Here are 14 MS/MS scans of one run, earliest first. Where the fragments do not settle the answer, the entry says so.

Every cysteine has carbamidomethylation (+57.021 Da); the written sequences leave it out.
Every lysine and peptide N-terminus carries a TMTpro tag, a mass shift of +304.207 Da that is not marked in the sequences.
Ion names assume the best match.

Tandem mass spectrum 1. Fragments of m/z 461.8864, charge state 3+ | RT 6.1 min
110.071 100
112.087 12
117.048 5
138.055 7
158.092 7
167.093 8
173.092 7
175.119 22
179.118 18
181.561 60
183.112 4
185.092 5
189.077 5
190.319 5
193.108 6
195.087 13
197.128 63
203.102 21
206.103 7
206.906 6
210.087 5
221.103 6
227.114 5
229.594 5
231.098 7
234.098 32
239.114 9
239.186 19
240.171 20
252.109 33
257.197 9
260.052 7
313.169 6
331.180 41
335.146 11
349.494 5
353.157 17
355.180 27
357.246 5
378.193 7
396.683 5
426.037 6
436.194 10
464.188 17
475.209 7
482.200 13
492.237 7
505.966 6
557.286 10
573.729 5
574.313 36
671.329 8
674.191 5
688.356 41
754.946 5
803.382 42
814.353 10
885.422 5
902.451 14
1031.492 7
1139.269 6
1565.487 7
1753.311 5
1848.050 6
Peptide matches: no peptide assigned

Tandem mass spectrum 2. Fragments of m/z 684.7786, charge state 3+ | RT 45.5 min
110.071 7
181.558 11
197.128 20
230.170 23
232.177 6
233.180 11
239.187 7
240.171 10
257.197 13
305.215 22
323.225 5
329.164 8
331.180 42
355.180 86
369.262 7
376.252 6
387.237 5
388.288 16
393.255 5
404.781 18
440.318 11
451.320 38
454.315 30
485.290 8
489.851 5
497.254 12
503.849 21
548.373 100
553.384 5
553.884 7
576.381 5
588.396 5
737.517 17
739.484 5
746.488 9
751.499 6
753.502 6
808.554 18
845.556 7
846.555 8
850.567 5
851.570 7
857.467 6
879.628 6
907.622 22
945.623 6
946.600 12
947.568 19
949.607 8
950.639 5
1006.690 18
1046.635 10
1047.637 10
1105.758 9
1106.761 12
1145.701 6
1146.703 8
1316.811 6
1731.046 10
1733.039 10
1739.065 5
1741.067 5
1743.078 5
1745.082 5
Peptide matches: unknown

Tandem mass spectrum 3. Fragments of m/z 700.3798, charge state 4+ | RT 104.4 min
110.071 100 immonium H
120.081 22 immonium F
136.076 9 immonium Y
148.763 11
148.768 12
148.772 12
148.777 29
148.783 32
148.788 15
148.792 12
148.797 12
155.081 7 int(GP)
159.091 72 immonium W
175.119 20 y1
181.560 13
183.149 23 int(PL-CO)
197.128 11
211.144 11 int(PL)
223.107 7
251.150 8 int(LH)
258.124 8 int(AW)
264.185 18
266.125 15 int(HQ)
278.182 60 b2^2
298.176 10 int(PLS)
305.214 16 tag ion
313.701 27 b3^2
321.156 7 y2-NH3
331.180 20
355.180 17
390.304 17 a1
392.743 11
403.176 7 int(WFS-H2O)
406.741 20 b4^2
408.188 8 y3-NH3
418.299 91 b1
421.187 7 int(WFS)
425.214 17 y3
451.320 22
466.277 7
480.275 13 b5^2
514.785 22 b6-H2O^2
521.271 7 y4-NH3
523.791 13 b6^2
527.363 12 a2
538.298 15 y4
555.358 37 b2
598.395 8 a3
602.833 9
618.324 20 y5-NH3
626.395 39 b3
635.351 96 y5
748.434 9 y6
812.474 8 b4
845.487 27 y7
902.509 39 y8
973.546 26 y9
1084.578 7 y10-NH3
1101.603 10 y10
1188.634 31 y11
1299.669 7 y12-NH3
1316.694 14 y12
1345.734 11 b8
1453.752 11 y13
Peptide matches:
* LHAWFSWLHQSQAGPLPLSYR, 99%

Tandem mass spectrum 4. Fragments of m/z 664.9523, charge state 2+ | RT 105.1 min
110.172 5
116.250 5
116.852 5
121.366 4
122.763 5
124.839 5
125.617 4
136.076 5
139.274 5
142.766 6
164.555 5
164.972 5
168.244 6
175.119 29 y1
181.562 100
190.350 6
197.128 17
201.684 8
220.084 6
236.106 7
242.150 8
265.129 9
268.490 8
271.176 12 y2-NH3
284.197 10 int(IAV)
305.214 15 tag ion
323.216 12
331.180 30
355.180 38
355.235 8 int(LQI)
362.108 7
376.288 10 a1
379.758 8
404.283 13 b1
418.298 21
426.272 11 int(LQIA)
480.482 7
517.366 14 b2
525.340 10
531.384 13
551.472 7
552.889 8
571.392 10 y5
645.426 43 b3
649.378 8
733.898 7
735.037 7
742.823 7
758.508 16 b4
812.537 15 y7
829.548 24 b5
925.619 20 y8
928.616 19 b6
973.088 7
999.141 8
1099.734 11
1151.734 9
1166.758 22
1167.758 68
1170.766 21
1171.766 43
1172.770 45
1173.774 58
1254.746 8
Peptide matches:
* VLQIAVILR, 99%

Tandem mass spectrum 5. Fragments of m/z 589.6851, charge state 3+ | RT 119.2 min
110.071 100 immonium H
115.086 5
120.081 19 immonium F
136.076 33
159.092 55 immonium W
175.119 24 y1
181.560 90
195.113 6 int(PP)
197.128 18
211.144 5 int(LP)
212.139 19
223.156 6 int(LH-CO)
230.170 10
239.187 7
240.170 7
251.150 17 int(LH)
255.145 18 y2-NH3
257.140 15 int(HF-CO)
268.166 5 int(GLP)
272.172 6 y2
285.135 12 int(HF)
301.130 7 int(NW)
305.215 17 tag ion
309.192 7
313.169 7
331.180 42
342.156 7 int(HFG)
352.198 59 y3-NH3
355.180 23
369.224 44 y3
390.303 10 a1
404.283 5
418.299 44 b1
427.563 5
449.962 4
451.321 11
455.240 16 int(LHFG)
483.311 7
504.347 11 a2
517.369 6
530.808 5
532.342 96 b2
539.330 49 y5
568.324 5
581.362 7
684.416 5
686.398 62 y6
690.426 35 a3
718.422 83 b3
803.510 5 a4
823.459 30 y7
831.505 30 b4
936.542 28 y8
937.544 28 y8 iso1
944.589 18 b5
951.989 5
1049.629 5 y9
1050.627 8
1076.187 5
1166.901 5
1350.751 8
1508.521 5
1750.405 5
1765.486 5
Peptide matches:
* LNWILHFGLPPR, 99%

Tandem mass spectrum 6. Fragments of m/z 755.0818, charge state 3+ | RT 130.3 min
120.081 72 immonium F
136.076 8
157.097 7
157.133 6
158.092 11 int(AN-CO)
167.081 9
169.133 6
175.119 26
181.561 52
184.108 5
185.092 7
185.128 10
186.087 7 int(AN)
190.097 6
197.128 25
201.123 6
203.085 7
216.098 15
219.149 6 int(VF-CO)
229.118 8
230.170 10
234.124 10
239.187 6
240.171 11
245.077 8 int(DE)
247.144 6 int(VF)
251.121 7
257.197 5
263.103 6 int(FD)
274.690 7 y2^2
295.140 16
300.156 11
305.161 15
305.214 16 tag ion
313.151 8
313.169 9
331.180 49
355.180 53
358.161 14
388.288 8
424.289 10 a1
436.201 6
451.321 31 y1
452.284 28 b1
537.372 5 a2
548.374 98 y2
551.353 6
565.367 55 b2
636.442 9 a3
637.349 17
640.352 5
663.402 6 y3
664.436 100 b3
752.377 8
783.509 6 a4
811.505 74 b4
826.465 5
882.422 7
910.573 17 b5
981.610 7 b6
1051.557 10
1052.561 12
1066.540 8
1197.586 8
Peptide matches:
* FLVFVANFDENDPK, 99%

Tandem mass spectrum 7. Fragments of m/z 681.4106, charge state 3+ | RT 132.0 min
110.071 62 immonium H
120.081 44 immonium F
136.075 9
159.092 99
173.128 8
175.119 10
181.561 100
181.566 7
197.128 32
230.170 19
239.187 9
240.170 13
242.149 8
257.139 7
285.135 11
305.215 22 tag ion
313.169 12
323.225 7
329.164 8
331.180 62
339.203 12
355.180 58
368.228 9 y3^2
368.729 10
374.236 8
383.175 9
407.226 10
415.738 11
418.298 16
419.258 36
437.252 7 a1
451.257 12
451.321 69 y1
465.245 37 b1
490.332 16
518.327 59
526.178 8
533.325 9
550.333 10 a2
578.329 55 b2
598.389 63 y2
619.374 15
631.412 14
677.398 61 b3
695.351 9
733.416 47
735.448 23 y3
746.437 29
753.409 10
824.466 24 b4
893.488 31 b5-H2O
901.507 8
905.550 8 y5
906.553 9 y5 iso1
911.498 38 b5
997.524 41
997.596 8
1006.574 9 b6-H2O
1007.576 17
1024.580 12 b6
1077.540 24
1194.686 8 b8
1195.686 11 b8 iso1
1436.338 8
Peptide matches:
* CLVFSLIGLHFK, 99%

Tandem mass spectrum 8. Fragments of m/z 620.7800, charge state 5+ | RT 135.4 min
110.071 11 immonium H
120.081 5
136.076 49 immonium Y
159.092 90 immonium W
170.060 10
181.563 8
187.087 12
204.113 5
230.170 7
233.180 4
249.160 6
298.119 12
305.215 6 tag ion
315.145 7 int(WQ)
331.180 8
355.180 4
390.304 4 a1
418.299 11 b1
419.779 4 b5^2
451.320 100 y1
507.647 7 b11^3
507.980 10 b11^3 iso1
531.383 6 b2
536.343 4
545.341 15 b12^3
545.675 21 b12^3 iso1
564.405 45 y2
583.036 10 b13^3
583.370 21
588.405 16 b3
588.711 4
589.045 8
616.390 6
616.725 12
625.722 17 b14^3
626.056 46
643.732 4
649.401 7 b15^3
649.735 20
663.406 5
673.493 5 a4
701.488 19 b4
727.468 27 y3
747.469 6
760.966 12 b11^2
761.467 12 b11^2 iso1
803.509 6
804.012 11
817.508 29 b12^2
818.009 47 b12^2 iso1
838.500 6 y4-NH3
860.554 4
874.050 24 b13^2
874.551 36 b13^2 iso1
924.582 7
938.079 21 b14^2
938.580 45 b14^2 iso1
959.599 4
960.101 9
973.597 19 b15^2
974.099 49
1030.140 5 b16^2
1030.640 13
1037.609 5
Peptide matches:
* LLGIHTQTRPVIIQALWQYIK, 99%

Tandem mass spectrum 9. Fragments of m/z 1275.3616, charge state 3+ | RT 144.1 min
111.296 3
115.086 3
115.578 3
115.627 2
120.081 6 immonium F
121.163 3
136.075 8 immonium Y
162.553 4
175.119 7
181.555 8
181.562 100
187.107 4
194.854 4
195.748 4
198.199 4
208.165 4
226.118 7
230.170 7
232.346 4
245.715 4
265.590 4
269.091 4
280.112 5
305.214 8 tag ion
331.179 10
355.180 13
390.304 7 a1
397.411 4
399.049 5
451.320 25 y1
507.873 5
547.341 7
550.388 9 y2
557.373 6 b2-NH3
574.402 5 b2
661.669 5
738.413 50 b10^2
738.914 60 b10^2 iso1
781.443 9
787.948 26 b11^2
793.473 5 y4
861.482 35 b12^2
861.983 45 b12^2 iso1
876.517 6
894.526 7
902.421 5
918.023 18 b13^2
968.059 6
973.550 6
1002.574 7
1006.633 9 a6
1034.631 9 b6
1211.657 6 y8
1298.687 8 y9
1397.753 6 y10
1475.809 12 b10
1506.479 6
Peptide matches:
* LRPLSYPQTDVFLVCFSVVSPSSFENVK, 90%

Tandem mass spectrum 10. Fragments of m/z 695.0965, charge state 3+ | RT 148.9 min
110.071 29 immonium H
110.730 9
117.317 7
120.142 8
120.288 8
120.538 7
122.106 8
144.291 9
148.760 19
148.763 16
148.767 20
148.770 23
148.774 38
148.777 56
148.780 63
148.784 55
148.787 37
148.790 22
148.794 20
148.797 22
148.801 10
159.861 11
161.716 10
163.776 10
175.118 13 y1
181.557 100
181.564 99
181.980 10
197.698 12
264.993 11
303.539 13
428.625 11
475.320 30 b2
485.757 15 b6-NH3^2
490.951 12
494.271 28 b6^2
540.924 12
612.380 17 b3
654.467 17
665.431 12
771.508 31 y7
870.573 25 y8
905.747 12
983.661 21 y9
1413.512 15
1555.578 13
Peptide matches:
* GLHFNNLIVGLVLLTR, 90%

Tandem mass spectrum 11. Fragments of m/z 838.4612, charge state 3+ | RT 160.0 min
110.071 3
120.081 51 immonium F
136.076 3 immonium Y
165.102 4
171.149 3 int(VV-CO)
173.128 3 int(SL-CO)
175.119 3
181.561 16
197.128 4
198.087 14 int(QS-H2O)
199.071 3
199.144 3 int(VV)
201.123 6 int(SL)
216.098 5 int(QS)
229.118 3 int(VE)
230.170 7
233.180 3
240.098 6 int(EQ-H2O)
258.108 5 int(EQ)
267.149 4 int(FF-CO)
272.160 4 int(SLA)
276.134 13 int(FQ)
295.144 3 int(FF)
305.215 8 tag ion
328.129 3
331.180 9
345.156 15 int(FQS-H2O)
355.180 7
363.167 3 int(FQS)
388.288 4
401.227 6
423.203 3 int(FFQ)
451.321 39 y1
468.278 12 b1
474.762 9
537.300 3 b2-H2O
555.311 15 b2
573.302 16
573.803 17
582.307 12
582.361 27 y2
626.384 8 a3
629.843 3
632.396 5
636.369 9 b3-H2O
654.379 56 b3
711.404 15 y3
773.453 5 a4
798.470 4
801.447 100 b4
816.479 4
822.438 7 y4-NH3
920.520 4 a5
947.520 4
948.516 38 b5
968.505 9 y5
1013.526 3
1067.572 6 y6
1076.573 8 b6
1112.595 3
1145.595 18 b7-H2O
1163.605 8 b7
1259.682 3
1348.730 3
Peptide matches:
* YSVFFQSLAVVEQEMK, 99%

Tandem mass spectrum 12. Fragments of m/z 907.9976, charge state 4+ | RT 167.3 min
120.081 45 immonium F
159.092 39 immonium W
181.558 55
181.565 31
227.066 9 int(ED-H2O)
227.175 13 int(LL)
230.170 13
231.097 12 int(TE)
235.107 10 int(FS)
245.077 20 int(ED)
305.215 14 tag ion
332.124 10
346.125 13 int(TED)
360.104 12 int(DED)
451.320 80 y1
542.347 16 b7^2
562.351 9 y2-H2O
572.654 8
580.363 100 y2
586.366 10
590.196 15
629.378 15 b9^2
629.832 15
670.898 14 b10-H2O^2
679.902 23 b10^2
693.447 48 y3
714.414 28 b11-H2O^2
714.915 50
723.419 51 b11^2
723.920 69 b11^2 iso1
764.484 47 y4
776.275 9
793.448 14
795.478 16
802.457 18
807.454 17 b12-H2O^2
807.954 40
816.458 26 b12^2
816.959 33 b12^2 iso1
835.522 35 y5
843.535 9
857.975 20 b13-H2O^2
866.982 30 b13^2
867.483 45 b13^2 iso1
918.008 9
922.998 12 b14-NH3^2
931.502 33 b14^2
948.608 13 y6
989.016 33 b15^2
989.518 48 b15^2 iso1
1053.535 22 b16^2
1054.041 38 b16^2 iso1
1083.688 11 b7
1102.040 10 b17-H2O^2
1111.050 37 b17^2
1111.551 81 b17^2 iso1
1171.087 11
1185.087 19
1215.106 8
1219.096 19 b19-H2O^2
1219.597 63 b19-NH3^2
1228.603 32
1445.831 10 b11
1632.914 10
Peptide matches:
* ERPALLVSSTSWTEDEDFSILLAALEK, 99%

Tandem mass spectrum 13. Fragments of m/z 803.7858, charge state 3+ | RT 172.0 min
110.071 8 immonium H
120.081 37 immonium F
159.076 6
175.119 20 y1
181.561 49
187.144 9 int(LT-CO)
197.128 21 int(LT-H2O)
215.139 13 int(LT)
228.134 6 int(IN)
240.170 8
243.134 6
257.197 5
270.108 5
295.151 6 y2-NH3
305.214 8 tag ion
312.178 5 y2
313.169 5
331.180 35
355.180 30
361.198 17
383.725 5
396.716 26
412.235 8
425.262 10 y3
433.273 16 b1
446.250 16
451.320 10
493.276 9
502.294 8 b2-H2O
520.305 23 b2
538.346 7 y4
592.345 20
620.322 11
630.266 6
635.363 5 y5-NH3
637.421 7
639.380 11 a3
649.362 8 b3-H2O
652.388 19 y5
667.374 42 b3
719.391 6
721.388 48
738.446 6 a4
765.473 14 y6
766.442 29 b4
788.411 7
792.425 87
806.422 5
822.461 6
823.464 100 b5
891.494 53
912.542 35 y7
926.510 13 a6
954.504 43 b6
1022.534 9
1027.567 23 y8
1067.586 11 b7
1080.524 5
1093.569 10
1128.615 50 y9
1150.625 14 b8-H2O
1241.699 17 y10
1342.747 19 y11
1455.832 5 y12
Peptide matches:
* QSFVGMLTITDFINILHR, 99%

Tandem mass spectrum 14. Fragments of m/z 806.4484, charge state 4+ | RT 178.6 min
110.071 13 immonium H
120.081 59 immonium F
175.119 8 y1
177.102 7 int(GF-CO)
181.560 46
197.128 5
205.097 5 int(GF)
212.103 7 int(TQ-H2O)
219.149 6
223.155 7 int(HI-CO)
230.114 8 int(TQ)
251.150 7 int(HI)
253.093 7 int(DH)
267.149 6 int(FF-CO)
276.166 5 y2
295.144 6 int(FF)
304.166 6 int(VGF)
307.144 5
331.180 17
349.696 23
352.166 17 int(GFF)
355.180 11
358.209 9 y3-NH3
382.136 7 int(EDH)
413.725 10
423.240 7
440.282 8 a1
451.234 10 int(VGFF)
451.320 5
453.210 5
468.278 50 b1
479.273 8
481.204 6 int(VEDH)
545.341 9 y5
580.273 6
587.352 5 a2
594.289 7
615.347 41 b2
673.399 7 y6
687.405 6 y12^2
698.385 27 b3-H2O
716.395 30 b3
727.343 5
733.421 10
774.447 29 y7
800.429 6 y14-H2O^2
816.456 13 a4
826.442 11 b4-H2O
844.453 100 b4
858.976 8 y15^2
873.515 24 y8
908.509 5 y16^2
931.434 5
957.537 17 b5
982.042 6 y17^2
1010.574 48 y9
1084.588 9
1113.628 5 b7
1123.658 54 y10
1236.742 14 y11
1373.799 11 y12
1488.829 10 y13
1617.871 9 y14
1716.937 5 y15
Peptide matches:
* YFTQIVGFFVVEDHILHVTQGLVTR, 99%

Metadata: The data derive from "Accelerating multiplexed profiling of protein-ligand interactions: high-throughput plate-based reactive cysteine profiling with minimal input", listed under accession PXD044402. The sample material stems from Homo sapiens. HEK293T lysate (10–20 µg) treated with compounds (50 µM, 1 h), DBIA probe labelling, SP3 one-pot digestion (Lys-C/trypsin), TMT 18-plex labelling, streptavidin enrichment of probe-labelled cysteine peptides, fractionation, Orbitrap Eclipse LC-MS/MS. Sample details: strain: HEK293T; material: cell lysate; extract: DBIA-labelled cysteine peptides, streptavidin enrichment. enzyme=trypsin. Fragmentation: HCD; instrument: Orbitrap Eclipse.